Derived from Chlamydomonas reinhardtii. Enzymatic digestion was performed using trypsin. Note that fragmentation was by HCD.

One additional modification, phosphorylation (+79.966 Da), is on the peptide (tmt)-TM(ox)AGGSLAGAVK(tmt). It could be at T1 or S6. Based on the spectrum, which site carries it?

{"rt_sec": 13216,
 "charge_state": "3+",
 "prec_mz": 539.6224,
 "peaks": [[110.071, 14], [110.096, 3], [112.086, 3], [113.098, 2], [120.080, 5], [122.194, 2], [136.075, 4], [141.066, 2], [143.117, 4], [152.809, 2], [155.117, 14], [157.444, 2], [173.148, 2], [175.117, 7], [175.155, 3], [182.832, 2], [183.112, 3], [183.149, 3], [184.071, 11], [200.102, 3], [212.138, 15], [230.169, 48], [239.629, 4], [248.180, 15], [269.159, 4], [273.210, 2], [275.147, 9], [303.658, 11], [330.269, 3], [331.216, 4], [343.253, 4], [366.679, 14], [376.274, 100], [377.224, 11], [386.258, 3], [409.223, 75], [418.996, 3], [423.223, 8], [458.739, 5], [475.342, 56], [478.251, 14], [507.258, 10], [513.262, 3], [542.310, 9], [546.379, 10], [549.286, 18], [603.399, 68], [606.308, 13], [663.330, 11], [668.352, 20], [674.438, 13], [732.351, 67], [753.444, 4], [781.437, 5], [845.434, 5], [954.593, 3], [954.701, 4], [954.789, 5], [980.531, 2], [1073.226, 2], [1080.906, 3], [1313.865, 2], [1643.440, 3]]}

Compatible with b2 at 478.251, b3 at 549.286 and b4 at 606.308: S6. Not compatible: T1. So it is S6: (tmt)-TM(ox)AGGS(ph)LAGAVK(tmt).

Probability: 99%
Explained peaks: 376.274: y1; 603.399: y4; 732.351: b6-H3PO4; 475.342: y2; 230.169: cleaved tag; 549.286: b3; 478.251: b2; 674.438: y5; 606.308: b4; 663.330: b5; 546.379: y3; 542.310: b4-CH4SO; 845.434: b7-H3PO4; 331.216: b1; 200.102: int(AGA)